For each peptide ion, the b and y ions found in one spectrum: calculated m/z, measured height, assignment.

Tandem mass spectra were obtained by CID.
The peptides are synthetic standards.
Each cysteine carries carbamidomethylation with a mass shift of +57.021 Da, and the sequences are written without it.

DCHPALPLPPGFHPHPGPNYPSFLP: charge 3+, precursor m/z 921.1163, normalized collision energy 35
<pre>
(1673.801 3) [b15+]
(1606.780 1) [y14+]
(1439.689 3) [b13+]
(1323.657 68) [y24++]
(1323.639 68) [b24++]
(1322.653 23) [y12+]
(1302.630 4) [b12+]
(1243.642 3) [y23++]
(1225.600 2) [y11+]
(1175.113 100) [y22++]
(1155.562 4) [b11+]
(1126.586 21) [y21++]
(1098.540 3) [b10+]
(1088.541 12) [y10+]
(1034.526 44) [y19++]
(1019.989 17) [b19++]
(1001.487 2) [b9+]
(934.467 3) [y8+]
(929.457 4) [y17++]
(904.435 39) [b8+]
(880.931 33) [y16++]
(837.414 51) [y7+]
(837.404 51) [b15++]
(832.404 40) [y15++]
(791.350 27) [b7+]
(768.874 7) [b14++]
(730.359 1) [y13++]
(723.371 13) [y6+]
(720.348 12) [b13++]
(694.298 34) [b6+]
(651.819 3) [b12++]
(613.304 3) [y11++]
(581.214 8) [b5+]
(578.284 17) [b11++]
(560.308 5) [y5+]
(501.247 2) [b9++]
(463.255 8) [y4+]
(452.721 1) [b8++]
(413.124 26) [b3+]
(396.179 1) [b7++]
</pre>

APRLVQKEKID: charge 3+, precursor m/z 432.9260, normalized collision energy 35
<pre>
(972.572 1) [y8+]
(922.547 3) [b8+]
(859.488 1) [y7+]
(793.504 5) [b7+]
(760.420 5) [y6+]
(665.409 49) [b6+]
(632.361 63) [y5+]
(613.367 30) [y10++]
(582.367 100) [b10++]
(564.840 26) [y9++]
(537.351 61) [b5+]
(525.825 76) [b9++]
(504.266 42) [y4+]
(461.777 16) [b8++]
(438.282 11) [b4+]
(397.256 6) [b7++]
(380.714 3) [y6++]
(375.224 7) [y3+]
(333.208 12) [b6++]
(325.198 7) [b3+]
(316.684 14) [y5++]
(269.179 10) [b5++]
(247.129 9) [y2+]
(219.645 8) [b4++]
(169.097 1) [b2+]
(163.103 1) [b3++]
(134.045 10) [y1+]
</pre>

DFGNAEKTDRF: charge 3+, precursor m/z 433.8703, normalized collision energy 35
<pre>
(866.437 1) [y7+]
(863.389 1) [b8+]
(795.400 1) [y6+]
(762.342 1) [b7+]
(666.357 1) [y5+]
(634.247 1) [b6+]
(592.788 1) [y10++]
(567.762 1) [b10++]
(538.262 2) [y4+]
(519.254 100) [y9++]
(505.204 1) [b5+]
(490.743 4) [y8++]
(437.214 1) [y3+]
(434.167 1) [b4+]
(433.722 1) [y7++]
(398.203 2) [y6++]
(381.674 1) [b7++]
(333.682 1) [y5++]
(322.187 1) [y2+]
(320.124 1) [b3+]
(269.635 1) [y4++]
(263.103 9) [b2+]
(219.111 1) [y3++]
(166.086 1) [y1+]
</pre>

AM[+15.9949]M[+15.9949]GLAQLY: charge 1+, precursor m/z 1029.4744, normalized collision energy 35
<pre>
(958.437 1) [y8+]
(848.400 100) [b8+]
(811.402 11) [y7+]
(735.316 44) [b7+]
(664.366 3) [y6+]
(607.345 27) [y5+]
(607.258 27) [b6+]
(536.221 17) [b5+]
(494.261 2) [y4+]
(423.224 1) [y3+]
(423.137 1) [b4+]
(366.115 1) [b3+]
(295.165 1) [y2+]
</pre>

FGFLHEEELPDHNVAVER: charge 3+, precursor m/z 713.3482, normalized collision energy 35
<pre>
(1407.686 1) [y12+]
(1314.600 6) [b11+]
(1278.644 4) [y11+]
(1199.573 3) [b10+]
(1149.601 4) [y10+]
(1102.520 29) [b9+]
(1036.517 25) [y9+]
(995.984 2) [y17++]
(989.436 44) [b8+]
(982.463 17) [b17++]
(967.474 9) [y16++]
(939.464 8) [y8+]
(917.942 11) [b16++]
(893.940 24) [y15++]
(868.407 9) [b15++]
(860.394 6) [b7+]
(837.398 81) [y14++]
(832.889 8) [b14++]
(824.437 16) [y7+]
(783.355 17) [b13++]
(768.868 32) [y13++]
(731.351 10) [b6+]
(704.347 100) [y12++]
(687.378 35) [y6+]
(657.804 5) [b11++]
(639.826 12) [y11++]
(602.309 16) [b5+]
(600.290 9) [b10++]
(575.304 69) [y10++]
(573.336 17) [y5+]
(518.762 41) [y9++]
(495.222 3) [b8++]
(474.267 21) [y4+]
(470.236 8) [y8++]
(465.250 5) [b4+]
(430.701 1) [b7++]
(412.722 14) [y7++]
(403.230 5) [y3+]
(366.179 2) [b6++]
(352.166 10) [b3+]
(344.193 1) [y6++]
(304.162 4) [y2+]
(301.658 1) [b5++]
(287.171 1) [y5++]
(205.097 1) [b2+]
</pre>

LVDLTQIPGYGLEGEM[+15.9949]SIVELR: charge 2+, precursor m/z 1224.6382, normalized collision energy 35
<pre>
(1932.962 1) [b18+]
(1906.958 1) [y17+]
(1819.878 1) [b17+]
(1778.899 7) [y16+]
(1732.846 1) [b16+]
(1665.815 100) [y15+]
(1585.811 1) [b15+]
(1568.762 3) [y14+]
(1511.741 2) [y13+]
(1456.768 1) [b14+]
(1399.747 2) [b13+]
(1348.678 14) [y12+]
(1291.656 1) [y11+]
(1270.704 2) [b12+]
(1178.572 4) [y10+]
(1168.096 1) [y21++]
(1157.620 1) [b11+]
(1100.599 6) [b10+]
(1061.048 1) [y19++]
(1049.530 5) [y9+]
(992.508 1) [y8+]
(937.535 1) [b9+]
(889.953 1) [y16++]
(880.514 1) [b8+]
(863.466 2) [y7+]
(833.411 4) [y15++]
(784.885 5) [y14++]
(783.461 17) [b7+]
(756.374 1) [y13++]
(716.430 1) [y6+]
(674.842 1) [y12++]
(670.377 5) [b6+]
(646.332 1) [y11++]
(629.398 1) [y5+]
(542.318 1) [b5+]
(516.314 2) [y4+]
(441.271 1) [b4+]
(417.246 1) [y3+]
</pre>

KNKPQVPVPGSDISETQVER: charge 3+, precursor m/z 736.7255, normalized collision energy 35
<pre>
(1576.833 1) [b15+]
(1513.749 1) [y14+]
(1416.697 1) [y13+]
(1360.758 1) [b13+]
(1317.628 20) [y12+]
(1247.674 1) [b12+]
(1220.575 4) [y11+]
(1163.554 3) [y10+]
(1132.647 1) [b11+]
(1076.522 5) [y9+]
(1040.537 17) [y19++]
(1017.529 9) [b19++]
(988.594 5) [b9+]
(983.516 4) [y18++]
(961.495 18) [y8+]
(953.007 4) [b18++]
(919.468 13) [y17++]
(903.473 6) [b17++]
(891.541 66) [b8+]
(848.411 48) [y7+]
(839.444 3) [b16++]
(806.912 4) [y15++]
(792.473 3) [b7+]
(788.920 8) [b15++]
(761.379 11) [y6+]
(757.378 5) [y14++]
(724.399 15) [b14++]
(708.852 5) [y13++]
(695.420 24) [b6+]
(680.883 19) [b13++]
(659.318 100) [y12++]
(632.336 14) [y5+]
(624.341 21) [b12++]
(596.352 3) [b5+]
(566.827 3) [b11++]
(531.289 5) [y4+]
(523.311 1) [b10++]
(494.801 4) [b9++]
(481.251 2) [y8++]
(468.293 2) [b4+]
(446.274 10) [b8++]
(403.230 3) [y3+]
(396.740 3) [b7++]
(381.193 1) [y6++]
(371.240 4) [b3+]
(348.214 1) [b6++]
(304.162 4) [y2+]
(266.148 1) [y4++]
(243.145 2) [b2+]
</pre>

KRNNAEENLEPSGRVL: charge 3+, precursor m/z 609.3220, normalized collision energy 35
<pre>
(1198.581 5) [b10+]
(1113.590 1) [y10+]
(1069.538 3) [b9+]
(984.547 1) [y9+]
(956.454 2) [b8+]
(870.504 3) [y8+]
(849.432 55) [y15++]
(847.932 12) [b15++]
(842.411 4) [b7+]
(798.398 3) [b14++]
(771.381 1) [y14++]
(757.420 19) [y7+]
(714.360 2) [y13++]
(713.369 4) [b6+]
(691.837 4) [b12++]
(657.338 2) [y12++]
(648.321 1) [b11++]
(628.378 84) [y6+]
(599.794 100) [b10++]
(584.326 3) [b5+]
(557.299 4) [y10++]
(535.273 27) [b9++]
(531.325 5) [y5+]
(513.289 4) [b4+]
(478.731 7) [b8++]
(444.293 5) [y4+]
(435.756 1) [y8++]
(421.709 2) [b7++]
(399.246 1) [b3+]
(387.271 1) [y3+]
(379.214 1) [y7++]
(357.188 2) [b6++]
(314.692 14) [y6++]
(292.667 1) [b5++]
(285.203 1) [b2+]
(266.166 1) [y5++]
(257.148 1) [b4++]
(231.170 1) [y2+]
(222.650 1) [y4++]
(200.127 1) [b3++]
</pre>